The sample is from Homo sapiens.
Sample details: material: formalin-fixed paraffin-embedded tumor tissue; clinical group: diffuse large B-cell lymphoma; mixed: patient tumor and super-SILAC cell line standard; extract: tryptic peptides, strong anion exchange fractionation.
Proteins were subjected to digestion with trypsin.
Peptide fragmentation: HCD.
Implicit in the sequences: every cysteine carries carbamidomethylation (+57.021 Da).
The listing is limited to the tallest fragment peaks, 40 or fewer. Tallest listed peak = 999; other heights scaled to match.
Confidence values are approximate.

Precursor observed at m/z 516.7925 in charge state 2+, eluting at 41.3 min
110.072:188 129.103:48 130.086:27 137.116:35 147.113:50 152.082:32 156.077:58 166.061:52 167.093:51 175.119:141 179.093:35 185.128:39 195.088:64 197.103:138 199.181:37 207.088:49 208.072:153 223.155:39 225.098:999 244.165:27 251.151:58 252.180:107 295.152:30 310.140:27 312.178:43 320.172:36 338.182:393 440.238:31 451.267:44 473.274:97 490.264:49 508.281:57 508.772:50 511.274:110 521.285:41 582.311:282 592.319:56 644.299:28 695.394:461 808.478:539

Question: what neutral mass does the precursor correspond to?
Applying (m/z − 1.00728) × 2 yields 1031.570 Da.

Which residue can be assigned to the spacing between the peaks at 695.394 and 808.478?
Taking the difference yields 113.084, in agreement with leucine or isoleucine (L/I), residue mass 113.084.

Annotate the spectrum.
110.072 is H immonium; 175.119 is y1; 185.128 is internal LA; 197.103 is a2; 207.088 is b2-H2O; 223.155 is internal HL-CO; 225.098 is b2; 251.151 is internal HL; 295.152 is y2-NH3; 312.178 is y2; 320.172 is b3-H2O; 338.182 is b3; 440.238 is y3; 451.267 is b4; 473.274 is y8²⁺; 511.274 is y4; 582.311 is y5; 695.394 is y6; 808.478 is y7

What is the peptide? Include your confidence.
SHLLAAQHR
Confidence: high

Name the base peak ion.
m/z 225.098 is b2: the first 2 residues (SH), charge 1+.

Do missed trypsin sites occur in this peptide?
Count: 0.

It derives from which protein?
Docking protein 3 (DOK3, Q7L591), residues 159 to 167.

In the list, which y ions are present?
y1, y2, y3, y4, y5, y6, y7 and y8.